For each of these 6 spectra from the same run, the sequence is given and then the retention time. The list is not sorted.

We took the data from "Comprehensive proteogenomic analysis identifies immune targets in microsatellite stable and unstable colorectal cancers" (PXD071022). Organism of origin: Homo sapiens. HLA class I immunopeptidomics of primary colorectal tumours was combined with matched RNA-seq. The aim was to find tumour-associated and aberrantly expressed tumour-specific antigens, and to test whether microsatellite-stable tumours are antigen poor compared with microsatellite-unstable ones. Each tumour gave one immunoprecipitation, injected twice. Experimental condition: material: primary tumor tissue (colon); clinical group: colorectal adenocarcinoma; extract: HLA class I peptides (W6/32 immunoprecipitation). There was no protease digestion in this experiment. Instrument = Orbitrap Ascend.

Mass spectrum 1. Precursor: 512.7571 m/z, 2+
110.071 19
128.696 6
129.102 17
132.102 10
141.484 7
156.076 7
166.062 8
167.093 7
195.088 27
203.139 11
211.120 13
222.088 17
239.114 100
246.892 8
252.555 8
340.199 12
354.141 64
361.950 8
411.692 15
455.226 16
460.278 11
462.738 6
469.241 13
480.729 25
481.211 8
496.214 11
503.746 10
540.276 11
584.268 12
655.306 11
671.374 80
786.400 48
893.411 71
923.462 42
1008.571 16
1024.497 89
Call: THDPNKEAL
How sure: very high, 99%
Assignments: immonium H = 110.071; y(1) = 132.102; y(2) = 203.139; a(2) = 211.120; b(2) = 239.114; internal PNK = 340.199; b(3) = 354.141; b(7)++ = 411.692; internal DPNK = 455.226; y(4) = 460.278; internal PNKE = 469.241; internal PNKEA = 540.276; y(6) = 671.374; y(7) = 786.400; b(8) = 893.411; y(8) = 923.462
tR = 18.5 min

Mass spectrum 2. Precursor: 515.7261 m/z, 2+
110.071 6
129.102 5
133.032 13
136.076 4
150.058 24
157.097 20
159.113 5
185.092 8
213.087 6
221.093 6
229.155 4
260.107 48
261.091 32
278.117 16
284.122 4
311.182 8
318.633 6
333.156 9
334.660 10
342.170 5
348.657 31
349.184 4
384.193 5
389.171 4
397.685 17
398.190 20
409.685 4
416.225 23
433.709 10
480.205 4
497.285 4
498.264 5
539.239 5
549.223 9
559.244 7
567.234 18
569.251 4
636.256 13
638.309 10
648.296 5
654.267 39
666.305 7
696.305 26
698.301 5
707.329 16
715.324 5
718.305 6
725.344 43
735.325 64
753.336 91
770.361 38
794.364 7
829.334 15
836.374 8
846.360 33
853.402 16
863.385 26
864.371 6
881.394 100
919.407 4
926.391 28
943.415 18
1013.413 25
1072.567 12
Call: SPMNHSVQM
How sure: very high, 99%
Assignments: immonium H = 110.071; y(1) = 150.058; a(2) = 157.097; b(2) = 185.092; y(2)-H2O = 260.107; y(2)-NH3 = 261.091; y(2) = 278.117; b(5)++ = 284.122; b(6)-H2O++ = 318.633; internal PMNH = 480.205; a(5) = 539.239; b(5)-H2O = 549.223; b(5) = 567.234; b(6)-H2O = 636.256; b(6) = 654.267; internal PMNHSV = 666.305; y(6) = 715.324; a(7) = 725.344; b(7)-H2O = 735.325; b(7) = 753.336; y(7)-NH3 = 829.334; y(7) = 846.360; a(8) = 853.402; b(8)-H2O = 863.385; b(8)-NH3 = 864.371; b(8) = 881.394; y(8)-NH3 = 926.391; y(8) = 943.415
tR = 38.7 min

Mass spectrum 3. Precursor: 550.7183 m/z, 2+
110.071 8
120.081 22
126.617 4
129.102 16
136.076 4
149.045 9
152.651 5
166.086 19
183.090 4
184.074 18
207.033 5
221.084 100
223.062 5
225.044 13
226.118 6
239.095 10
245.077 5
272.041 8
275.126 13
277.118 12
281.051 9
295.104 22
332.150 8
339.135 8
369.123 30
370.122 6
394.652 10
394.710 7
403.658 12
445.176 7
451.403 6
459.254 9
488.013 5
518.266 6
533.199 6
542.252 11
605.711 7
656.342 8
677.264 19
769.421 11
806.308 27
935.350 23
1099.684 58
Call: HHSEADEEF
How sure: very high, 99%
Assignments: immonium H = 110.071; immonium F = 120.081; y(1) = 166.086; b(2) = 275.126; y(2)-H2O = 277.118; b(6)++ = 339.135; b(7)-H2O++ = 394.652; b(7)++ = 403.658; b(6) = 677.264; b(7) = 806.308; b(8) = 935.350
tR = 27.0 min

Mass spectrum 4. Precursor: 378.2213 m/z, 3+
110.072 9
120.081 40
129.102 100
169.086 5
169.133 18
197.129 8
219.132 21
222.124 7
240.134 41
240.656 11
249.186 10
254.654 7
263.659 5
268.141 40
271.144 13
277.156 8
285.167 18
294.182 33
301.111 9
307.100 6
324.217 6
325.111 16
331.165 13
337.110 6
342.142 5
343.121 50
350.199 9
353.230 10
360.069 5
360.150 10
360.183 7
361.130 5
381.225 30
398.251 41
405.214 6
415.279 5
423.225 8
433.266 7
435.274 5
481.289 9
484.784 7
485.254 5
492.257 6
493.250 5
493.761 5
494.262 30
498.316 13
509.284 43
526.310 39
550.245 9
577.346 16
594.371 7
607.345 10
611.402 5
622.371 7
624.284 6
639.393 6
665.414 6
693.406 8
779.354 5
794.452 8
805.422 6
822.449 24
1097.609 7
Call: QRIQLAEKF
How sure: very high, 99%
Assignments: immonium F = 120.081; b(4)-H2O++ = 254.654; b(4)++ = 263.659; b(2)-NH3 = 268.141; y(2)-NH3 = 277.156; b(2) = 285.167; y(2) = 294.182; b(3)-NH3 = 381.225; b(3) = 398.251; y(3)-H2O = 405.214; y(3) = 423.225; y(4) = 494.262; a(4) = 498.316; b(4)-NH3 = 509.284; b(4) = 526.310; y(5) = 607.345; a(5) = 611.402; b(5)-NH3 = 622.371; b(5) = 639.393; b(6)-NH3 = 693.406; b(7)-NH3 = 822.449
tR = 58.9 min

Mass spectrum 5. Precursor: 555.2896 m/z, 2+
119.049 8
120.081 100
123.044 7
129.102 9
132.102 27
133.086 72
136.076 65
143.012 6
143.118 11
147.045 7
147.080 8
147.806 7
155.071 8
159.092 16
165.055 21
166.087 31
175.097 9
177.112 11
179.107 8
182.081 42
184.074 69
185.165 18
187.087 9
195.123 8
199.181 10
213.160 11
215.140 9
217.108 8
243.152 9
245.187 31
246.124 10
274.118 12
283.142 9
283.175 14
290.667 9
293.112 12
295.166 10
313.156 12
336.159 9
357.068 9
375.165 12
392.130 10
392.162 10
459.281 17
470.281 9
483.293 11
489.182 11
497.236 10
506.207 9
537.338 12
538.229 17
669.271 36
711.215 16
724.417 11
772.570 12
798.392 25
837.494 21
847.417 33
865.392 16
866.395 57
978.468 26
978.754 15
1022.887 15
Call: MPYNYPVLL
How sure: very high, 99%
Assignments: y(1) = 132.102; immonium Y = 136.076; y(2) = 245.187; b(3) = 392.162; b(4)-NH3 = 489.182; b(4) = 506.207; b(5) = 669.271; b(7) = 865.392; b(8) = 978.468
tR = 113.3 min

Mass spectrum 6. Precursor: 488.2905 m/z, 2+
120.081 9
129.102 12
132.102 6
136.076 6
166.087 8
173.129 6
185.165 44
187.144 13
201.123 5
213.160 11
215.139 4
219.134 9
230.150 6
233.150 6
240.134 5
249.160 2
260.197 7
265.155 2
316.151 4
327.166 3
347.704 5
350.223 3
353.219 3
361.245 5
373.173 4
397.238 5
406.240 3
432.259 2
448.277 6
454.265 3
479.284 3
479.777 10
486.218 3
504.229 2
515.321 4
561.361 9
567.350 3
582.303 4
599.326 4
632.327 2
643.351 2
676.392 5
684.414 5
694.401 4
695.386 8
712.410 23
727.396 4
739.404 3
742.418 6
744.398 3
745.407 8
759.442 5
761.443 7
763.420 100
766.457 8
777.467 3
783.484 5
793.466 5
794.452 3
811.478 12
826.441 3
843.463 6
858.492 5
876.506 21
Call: VLSDLSTKL
How sure: very high, 99%
Assignments: y(1) = 132.102; internal LS-CO = 173.129; a(2) = 185.165; internal LS = 201.123; b(2) = 213.160; internal TK = 230.150; y(2) = 260.197; internal LSD = 316.151; y(3) = 361.245; y(4) = 448.277; precursor-H2O++ = 479.284; precursor-NH3++ = 479.777; y(5) = 561.361; y(6) = 676.392; y(7)-H2O = 745.407; y(7) = 763.420; y(8)-H2O = 858.492; y(8) = 876.506
tR = 69.2 min